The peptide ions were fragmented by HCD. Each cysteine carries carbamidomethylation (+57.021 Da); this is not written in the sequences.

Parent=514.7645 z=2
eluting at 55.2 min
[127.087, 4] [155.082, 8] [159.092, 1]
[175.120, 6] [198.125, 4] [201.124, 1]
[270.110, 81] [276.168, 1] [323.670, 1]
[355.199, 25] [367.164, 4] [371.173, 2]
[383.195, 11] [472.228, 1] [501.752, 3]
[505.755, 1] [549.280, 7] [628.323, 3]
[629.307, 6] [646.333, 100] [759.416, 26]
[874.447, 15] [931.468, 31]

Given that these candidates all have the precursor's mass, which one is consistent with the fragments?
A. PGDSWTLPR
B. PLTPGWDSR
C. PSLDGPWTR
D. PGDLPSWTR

D

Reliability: 0.99
Peaks accounted for: y1 = 175.120 | y2 = 276.168 | y4 = 549.280 | y5 = 646.333 | y5 2+ = 323.670 | y6 = 759.416 | y7 = 874.447 | y8 = 931.468 | b2 = 155.082 | b3 = 270.110 | b4 = 383.195 | y5-H2O = 628.323 | y5-NH3 = 629.307 | a2 = 127.087 | a4 = 355.199 | precursor-H2O 2+ = 505.755 | internal PSW = 371.173 | Imm-W = 159.092